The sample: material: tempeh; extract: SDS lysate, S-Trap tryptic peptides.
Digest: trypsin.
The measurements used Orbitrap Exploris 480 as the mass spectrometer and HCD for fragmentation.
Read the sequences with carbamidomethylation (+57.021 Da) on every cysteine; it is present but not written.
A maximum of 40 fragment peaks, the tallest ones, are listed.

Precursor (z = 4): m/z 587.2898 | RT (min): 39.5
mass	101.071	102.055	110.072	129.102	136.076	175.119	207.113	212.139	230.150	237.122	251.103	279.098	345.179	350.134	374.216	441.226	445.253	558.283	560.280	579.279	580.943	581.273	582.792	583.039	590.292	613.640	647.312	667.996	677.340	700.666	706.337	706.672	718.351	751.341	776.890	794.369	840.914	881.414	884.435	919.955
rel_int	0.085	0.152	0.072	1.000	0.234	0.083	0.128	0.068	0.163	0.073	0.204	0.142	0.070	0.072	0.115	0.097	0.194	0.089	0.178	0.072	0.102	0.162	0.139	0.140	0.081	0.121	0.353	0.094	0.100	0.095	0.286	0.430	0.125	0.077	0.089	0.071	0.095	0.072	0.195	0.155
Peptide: TKDYASGAAQKTKDYASDAAQR
Certainty: very strong, 99%
Modifications: none
Mass error: +2.3 ppm
Explained intensity: 66%
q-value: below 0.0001
Observed mass: 2345.130 Da
Peaks accounted for:
| m/z | ion |
|---|---|
| 101.071 | imm Q |
| 136.076 | imm Y |
| 175.119 | y1 |
| 212.139 | b2-H2O |
| 230.150 | b2 |
| 251.103 | internal DY-CO |
| 279.098 | internal DY |
| 345.179 | b3 |
| 350.134 | internal DYA |
| 374.216 | y3 |
| 445.253 | y4 |
| 560.280 | y5 |
| 579.279 | b5 |
| 582.792 | prec-H2O^4+ |
| 583.039 | prec-H2O^4+ 13C |
| 613.640 | y18^3+ |
| 647.312 | y6 |
| 667.996 | y19^3+ |
| 677.340 | y12^2+ |
| 706.337 | y20^3+ |
| 706.672 | y20^3+ 13C |
| 718.351 | y7 |
| 776.890 | y14^2+ |
| 794.369 | b8 |
| 840.914 | y16^2+ |
| 881.414 | y8 |
| 884.435 | y17^2+ |
| 919.955 | y18^2+ |